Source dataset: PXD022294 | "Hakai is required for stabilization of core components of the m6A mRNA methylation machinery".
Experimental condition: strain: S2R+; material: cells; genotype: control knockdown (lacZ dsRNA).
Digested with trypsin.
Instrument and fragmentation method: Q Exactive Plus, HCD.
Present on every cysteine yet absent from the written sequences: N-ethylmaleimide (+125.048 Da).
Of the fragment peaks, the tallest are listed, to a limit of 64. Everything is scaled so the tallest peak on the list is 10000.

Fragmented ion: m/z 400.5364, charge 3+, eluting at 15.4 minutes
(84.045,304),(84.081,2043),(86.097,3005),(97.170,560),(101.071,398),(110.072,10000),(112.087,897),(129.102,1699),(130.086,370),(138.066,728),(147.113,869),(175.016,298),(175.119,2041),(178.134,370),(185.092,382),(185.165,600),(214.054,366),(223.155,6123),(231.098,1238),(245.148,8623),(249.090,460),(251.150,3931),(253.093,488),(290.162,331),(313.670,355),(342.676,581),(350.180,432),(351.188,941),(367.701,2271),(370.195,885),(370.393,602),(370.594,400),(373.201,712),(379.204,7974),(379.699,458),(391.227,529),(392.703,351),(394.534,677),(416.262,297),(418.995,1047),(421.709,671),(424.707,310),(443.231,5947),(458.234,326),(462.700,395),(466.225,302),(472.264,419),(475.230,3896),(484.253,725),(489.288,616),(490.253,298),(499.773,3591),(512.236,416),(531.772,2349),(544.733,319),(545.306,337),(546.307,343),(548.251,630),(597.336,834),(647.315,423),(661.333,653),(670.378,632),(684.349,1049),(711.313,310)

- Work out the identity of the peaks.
  y1 at 175.119, y4 at 489.288, y4(2+) at 245.148, y6(2+) at 351.188, y7(2+) at 424.707, y8(2+) at 475.230, y9(2+) at 531.772, b2 at 251.150, b6 at 711.313, y4-NH3 at 472.264, y6-NH3 at 684.349, y6-NH3(2+) at 342.676, y8-CH4SO(2+) at 443.231, y8-H2O(2+) at 466.225, y9-CH4SO(2+) at 499.773, b6-CH4SO at 647.315, a2 at 223.155, precursor-CH4SO(3+) at 379.204, precursor-H2O(3+) at 394.534, int. TM(ox) at 249.090, imm. L/I at 86.097, imm. H at 110.072, imm. R-NH3 at 112.087

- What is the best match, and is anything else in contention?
  HITM(ox)PDGTRR, very high, 99%

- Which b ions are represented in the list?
  b2 and b6.

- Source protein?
  Dynein heavy chain, cytoplasmic (Dhc64C, P37276), residues 4281 to 4290.

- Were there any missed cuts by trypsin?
  Missed cleavage count: 1; located after R9.

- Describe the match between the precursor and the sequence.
  The mass error is -0.3 ppm, as the calculated m/z is 400.5365.